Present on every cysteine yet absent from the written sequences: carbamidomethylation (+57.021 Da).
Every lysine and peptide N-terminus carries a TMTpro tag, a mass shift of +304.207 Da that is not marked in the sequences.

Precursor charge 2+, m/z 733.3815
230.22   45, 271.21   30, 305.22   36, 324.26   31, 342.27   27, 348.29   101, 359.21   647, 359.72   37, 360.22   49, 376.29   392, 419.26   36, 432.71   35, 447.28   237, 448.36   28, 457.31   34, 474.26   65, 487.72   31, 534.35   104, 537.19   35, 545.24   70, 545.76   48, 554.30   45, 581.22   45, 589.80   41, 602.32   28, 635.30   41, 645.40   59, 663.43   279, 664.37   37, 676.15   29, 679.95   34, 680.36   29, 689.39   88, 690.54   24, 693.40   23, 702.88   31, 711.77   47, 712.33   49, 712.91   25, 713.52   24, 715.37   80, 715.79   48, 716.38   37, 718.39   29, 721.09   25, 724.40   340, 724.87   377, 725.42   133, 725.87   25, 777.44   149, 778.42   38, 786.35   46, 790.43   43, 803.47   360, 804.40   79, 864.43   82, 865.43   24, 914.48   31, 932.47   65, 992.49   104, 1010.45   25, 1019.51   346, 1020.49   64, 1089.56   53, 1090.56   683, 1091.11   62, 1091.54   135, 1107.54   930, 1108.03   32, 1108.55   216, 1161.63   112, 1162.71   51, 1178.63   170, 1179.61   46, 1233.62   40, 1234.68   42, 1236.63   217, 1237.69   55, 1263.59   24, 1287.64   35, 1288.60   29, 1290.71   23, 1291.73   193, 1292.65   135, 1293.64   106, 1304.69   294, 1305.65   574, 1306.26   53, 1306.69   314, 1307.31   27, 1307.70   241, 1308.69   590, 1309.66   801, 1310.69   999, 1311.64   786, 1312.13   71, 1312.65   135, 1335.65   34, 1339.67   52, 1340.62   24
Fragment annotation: 359.21 (y3 +ALR), 474.26 (y4 +D), 602.32 (y5 +Q), 689.39 (y6 +S), 803.47 (y7 +N), 932.47 (y8 +E), 1019.51 (y9 +S), 1090.56 (y10 +A), 376.29 (b1 +A), 447.28 (b2 +A), 534.35 (b3 +S), 663.43 (b4 +E), 777.44 (b5 +N), 864.43 (b6 +S), 992.49 (b7 +Q), 1107.54 (b8 +D), 1178.63 (b9 +A), 1291.73 (b10 +L), 271.21 (y2-NH3), 342.27 (y3-NH3), 457.31 (y4-NH3), 914.48 (y8-H2O), 645.40 (b4-H2O), 1089.56 (b8-H2O), 1161.63 (b9-NH3), 348.29 (a1), 419.26 (a2), 635.30 (a4), 724.87 (precursor-H2O++), 448.36 (b2 iso1), 664.37 (b4 iso1), 690.54 (y6 iso1), 778.42 (b5 iso1), 804.40 (y7 iso1), 865.43 (b6 iso1), 1020.49 (y9 iso1), 1162.71 (b9-NH3 iso1), 1179.61 (b9 iso1), 1292.65 (b10 iso1)
Best match: AASENSQDALR
Est. probability: 0.99
Competing matches: nothing close
PTMs: only the fixed ones; Calculated monoisotopic mass: 1464.7493 Da; Precursor error: -0.6 ppm; Share of listed intensity explained: 45%; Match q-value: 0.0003; Source protein: DNA-binding protein Ikaros (IKZF1, Q13422); Protein positions: 440-450; Protein's organism: Homo sapiens

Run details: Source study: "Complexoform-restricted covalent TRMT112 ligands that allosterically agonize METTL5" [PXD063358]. Sampled organism(s): Homo sapiens. The sample: strain: Ramos; material: cells; extract: streptavidin enrichment of probe-labelled proteins (protein-directed ABPP); method: TMT multiplex, MS3, Orbitrap; multiplexed conditions: DMSO or competitors FWG-1A, FWG-1B, FWG-2A, FWG-2B (50 µM, 3 h) followed by alkyne probes FWG-3A, FWG-3B, FWG-4A, FWG-4B (10 µM, 1 h); fraction: 03. Proteolytic enzyme: trypsin. Fragmentation was carried out by CID. MS2 resolution: low (0.5 m/z tolerance).